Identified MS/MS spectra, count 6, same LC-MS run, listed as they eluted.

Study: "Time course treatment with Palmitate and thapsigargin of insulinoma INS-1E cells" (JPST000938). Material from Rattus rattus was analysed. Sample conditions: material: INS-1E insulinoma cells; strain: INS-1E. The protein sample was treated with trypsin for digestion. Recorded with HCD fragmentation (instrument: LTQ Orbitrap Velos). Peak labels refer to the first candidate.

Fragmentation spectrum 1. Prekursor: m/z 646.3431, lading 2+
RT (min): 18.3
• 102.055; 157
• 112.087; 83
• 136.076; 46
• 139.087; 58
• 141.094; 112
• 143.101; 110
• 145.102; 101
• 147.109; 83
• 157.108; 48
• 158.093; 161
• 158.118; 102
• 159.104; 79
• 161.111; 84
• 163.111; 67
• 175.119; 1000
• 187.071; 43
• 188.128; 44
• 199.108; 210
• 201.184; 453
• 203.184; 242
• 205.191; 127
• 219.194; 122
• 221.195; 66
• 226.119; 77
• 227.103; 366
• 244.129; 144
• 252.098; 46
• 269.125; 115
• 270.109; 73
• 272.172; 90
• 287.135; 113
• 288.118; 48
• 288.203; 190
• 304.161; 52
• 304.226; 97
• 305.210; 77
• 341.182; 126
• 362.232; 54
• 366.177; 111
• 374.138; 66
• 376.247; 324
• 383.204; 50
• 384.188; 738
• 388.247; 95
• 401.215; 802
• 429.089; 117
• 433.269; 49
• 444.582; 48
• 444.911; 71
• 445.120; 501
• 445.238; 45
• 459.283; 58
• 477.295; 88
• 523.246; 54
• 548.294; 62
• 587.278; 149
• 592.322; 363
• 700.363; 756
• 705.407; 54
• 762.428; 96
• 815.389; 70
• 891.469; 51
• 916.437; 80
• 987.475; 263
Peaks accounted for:
* 175.119 = y1
* 304.161 = y2
* 401.215 = y3
* 587.278 = y5
* 700.363 = y6
* 815.389 = y7
* 916.437 = y8
* 376.247 = b1
* 477.295 = b2
* 592.322 = b3
* 705.407 = b4
* 762.428 = b5
* 891.469 = b6
* 157.108 = y1-H2O
* 158.093 = y1-NH3
* 287.135 = y2-NH3
* 383.204 = y3-H2O
* 384.188 = y3-NH3
* 459.283 = b2-H2O
* 187.071 = GE internal
* 199.108 = EP-CO internal
* 227.103 = EP internal
* 102.055 = E immonium
* 112.087 = R-NH3 immonium
* 305.210 = intact tag
Best match: (+304.21)-ATDLGEPER
Confidence: 99%
Could also be: none

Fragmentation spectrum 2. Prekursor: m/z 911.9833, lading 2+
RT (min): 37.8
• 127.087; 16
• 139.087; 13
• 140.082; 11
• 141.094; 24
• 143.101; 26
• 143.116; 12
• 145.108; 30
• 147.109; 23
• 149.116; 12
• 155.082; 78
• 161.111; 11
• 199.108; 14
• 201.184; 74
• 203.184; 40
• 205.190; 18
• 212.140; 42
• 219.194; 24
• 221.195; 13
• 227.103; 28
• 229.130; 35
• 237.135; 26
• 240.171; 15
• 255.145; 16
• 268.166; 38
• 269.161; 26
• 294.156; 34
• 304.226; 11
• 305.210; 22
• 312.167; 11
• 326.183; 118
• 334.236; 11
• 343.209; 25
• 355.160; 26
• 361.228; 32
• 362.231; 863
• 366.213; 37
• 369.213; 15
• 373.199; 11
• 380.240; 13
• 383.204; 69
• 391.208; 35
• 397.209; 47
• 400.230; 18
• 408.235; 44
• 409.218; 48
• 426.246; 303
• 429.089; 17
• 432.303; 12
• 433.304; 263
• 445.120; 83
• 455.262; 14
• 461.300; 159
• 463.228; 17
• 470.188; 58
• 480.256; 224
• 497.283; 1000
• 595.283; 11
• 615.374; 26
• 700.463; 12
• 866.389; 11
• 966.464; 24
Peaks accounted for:
* 343.209 = y3
* 400.230 = y4
* 497.283 = y5
* 966.464 = y9
* 362.231 = b1
* 461.300 = b2
* 615.374 = b4
* 229.130 = y2-NH3
* 326.183 = y3-NH3
* 383.204 = y4-NH3
* 480.256 = y5-NH3
* 595.283 = y6-NH3
* 334.236 = a1
* 433.304 = a2
* 127.087 = PG-CO internal
* 155.082 = PG internal
* 199.108 = EP-CO internal
* 227.103 = EP internal
* 268.166 = PGI internal
* 355.160 = PEQ internal
* 397.209 = PGIE internal
* 408.235 = PGPR internal
* 470.188 = PEQD internal
* 305.210 = intact tag
Best match: (+304.21)-GVPGIEPEQDPGPRA
Confidence: 99%
Could also be: none

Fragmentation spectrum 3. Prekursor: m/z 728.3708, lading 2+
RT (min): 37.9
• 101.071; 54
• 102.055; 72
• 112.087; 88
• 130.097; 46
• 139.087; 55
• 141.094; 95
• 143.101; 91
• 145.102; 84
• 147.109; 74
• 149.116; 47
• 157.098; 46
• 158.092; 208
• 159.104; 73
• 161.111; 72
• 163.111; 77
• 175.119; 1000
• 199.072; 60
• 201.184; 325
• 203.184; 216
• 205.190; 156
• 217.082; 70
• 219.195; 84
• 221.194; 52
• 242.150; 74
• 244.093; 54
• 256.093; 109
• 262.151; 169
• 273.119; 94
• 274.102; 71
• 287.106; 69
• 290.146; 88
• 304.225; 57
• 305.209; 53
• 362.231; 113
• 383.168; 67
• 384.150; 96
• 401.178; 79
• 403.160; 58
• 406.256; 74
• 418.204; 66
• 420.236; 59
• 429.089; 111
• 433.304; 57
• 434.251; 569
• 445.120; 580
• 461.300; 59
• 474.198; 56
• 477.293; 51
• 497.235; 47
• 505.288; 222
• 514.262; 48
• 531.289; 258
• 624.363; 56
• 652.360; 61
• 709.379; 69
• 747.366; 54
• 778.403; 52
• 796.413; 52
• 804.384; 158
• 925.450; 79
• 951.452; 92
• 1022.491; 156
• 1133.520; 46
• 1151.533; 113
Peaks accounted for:
* 175.119 = y1
* 290.146 = y2
* 418.204 = y3
* 531.289 = y4
* 747.366 = y6
* 804.384 = y7
* 951.452 = y8
* 1022.491 = y9
* 434.251 = b1
* 505.288 = b2
* 652.360 = b3
* 709.379 = b4
* 796.413 = b5
* 925.450 = b6
* 158.092 = y1-NH3
* 273.119 = y2-NH3
* 401.178 = y3-NH3
* 514.262 = y4-NH3
* 778.403 = b5-H2O
* 406.256 = a1
* 477.293 = a2
* 624.363 = a3
* 199.072 = SE-H2O internal
* 217.082 = SE internal
* 242.150 = LQ internal
* 244.093 = QD internal
* 256.093 = GSE-H2O internal
* 274.102 = GSE internal
* 101.071 = Q immonium
* 102.055 = E immonium
* 112.087 = R-NH3 immonium
* 305.209 = intact tag
Best match: (+304.21)-EAFGSELQDR
Confidence: 99%
Could also be: none

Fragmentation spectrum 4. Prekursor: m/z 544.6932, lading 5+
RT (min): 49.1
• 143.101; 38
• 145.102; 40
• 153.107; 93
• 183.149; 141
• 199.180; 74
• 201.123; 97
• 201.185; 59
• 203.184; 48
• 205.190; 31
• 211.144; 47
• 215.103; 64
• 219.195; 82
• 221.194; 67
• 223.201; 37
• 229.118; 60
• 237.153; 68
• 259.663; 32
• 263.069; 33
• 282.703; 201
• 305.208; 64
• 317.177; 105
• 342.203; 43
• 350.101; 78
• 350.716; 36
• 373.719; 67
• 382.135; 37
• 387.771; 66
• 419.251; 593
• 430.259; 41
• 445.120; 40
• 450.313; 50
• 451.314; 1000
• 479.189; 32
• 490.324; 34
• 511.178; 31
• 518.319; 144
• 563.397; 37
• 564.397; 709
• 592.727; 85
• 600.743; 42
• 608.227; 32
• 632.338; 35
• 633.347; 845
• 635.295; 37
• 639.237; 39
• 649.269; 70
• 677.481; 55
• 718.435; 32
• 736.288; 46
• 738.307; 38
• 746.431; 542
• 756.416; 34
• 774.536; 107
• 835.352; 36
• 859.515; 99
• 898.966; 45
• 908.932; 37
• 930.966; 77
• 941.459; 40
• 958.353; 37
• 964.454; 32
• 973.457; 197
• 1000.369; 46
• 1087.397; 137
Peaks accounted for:
* 451.314 = y1
* 564.397 = y2
* 282.703 = y2(2+)
* 677.481 = y3
* 774.536 = y4
* 387.771 = y4(2+)
* 756.416 = y10(2+)
* 930.966 = y13(2+)
* 419.251 = b1
* 518.319 = b2
* 633.347 = b3
* 746.431 = b4
* 859.515 = b5
* 908.932 = b13(2+)
* 973.457 = b14(2+)
* 898.966 = y13-CH4SO(2+)
* 964.454 = b14-H2O(2+)
* 490.324 = a2
* 718.435 = a4
* 183.149 = PI-CO internal
* 201.123 = LS internal
* 211.144 = PI internal
* 215.103 = VD internal
* 229.118 = DL internal
* 263.069 = DM(+15.99) internal
* 342.203 = DLL internal
* 350.101 = SDM(+15.99) internal
* 382.135 = EHD internal
* 479.189 = HDEP internal
* 511.178 = EHDE internal
* 305.208 = intact tag
Best match: (+304.21)-NVDLLSDM(+15.99)VQEHDEPILK(+304.21)
Confidence: 99%
Could also be: none

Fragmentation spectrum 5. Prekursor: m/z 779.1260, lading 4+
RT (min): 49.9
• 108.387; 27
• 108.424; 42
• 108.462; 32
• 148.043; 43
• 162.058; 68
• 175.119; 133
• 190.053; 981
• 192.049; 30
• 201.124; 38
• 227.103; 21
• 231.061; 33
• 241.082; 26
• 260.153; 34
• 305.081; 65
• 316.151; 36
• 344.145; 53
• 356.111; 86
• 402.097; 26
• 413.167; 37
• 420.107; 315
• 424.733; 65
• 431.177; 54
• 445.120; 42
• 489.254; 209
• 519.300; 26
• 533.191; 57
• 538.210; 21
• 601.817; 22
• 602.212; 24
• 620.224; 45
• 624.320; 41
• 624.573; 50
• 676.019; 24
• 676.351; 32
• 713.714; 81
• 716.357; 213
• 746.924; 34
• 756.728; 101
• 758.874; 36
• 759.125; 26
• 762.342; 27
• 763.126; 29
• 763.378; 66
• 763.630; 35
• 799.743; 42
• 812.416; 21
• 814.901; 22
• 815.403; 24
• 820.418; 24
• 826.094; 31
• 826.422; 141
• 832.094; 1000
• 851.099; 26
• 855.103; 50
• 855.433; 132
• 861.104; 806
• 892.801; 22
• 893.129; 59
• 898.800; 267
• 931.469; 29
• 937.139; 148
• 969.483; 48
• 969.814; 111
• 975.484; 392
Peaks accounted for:
* 175.119 = y1
* 519.300 = y4
* 260.153 = y4(2+)
* 424.733 = y7(2+)
* 489.254 = y8(2+)
* 814.901 = y14(2+)
* 676.019 = y17(3+)
* 713.714 = y18(3+)
* 756.728 = y19(3+)
* 799.743 = y20(3+)
* 832.094 = y21(3+)
* 861.104 = y22(3+)
* 898.800 = y23(3+)
* 937.139 = y24(3+)
* 975.484 = y25(3+)
* 190.053 = b1
* 305.081 = b2
* 420.107 = b3
* 533.191 = b4
* 620.224 = b5
* 241.082 = b2-CH4SO
* 356.111 = b3-CH4SO
* 402.097 = b3-H2O
* 602.212 = b5-H2O
* 162.058 = a1
* 763.126 = p-CH4SO(4+)
* 201.124 = LS internal
* 227.103 = PE internal
* 231.061 = DD internal
* 316.151 = DLS internal
* 344.145 = DDL internal
* 431.177 = DDLS internal
* 676.351 = y17(3+) M+1
* 763.378 = p-CH4SO(4+) M+1
* 763.630 = p-CH4SO(4+) M+2
* 815.403 = y14(2+) M+1
Best match: (+42.01)-M(+15.99)DDLSPEEIQLRAHQVTDESLESTRR
Confidence: 99%
Could also be: none

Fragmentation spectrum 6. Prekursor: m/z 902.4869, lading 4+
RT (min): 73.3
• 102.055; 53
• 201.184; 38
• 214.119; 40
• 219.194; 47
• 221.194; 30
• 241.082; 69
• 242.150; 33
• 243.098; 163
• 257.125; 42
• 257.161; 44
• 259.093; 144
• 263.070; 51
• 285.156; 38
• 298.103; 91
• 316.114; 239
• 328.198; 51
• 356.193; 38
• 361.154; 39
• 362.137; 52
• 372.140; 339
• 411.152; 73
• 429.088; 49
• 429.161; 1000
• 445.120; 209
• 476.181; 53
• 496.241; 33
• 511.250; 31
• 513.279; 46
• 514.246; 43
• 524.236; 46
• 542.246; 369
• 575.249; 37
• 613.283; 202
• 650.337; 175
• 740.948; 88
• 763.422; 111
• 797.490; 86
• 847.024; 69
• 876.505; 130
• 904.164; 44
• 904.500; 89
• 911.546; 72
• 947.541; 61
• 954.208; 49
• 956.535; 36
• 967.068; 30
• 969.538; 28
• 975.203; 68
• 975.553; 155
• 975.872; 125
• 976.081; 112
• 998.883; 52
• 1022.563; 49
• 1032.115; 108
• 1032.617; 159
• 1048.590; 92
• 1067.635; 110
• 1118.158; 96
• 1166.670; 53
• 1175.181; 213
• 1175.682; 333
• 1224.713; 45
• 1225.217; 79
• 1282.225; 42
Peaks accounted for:
* 904.164 = y22(3+)
* 975.203 = y25(3+)
* 998.883 = y26(3+)
* 1022.563 = y27(3+)
* 243.098 = b2
* 372.140 = b3
* 429.161 = b4
* 542.246 = b5
* 613.283 = b6
* 513.279 = y5-H2O
* 650.337 = y6-H2O
* 763.422 = y7-H2O
* 876.505 = y8-H2O
* 947.541 = y9-H2O
* 1048.590 = y10-H2O
* 740.948 = y11-H2O(2+)
* 411.152 = b4-H2O
* 524.236 = b5-H2O
* 514.246 = a5
* 214.119 = GGV internal
* 241.082 = EE-H2O internal
* 242.150 = LQ internal
* 257.125 = AAGG internal
* 259.093 = EE internal
* 285.156 = AGGV internal
* 298.103 = EEG-H2O internal
* 316.114 = EEG internal
* 102.055 = E immonium
* 904.500 = y22(3+) M+1
* 975.553 = y25(3+) M+1
* 975.872 = y25(3+) M+2
Best match: (+42.01)-AEEGIAAGGVMDINTALQEVPK(+304.21)TALIHDGLAR
Confidence: 90%
Could also be: none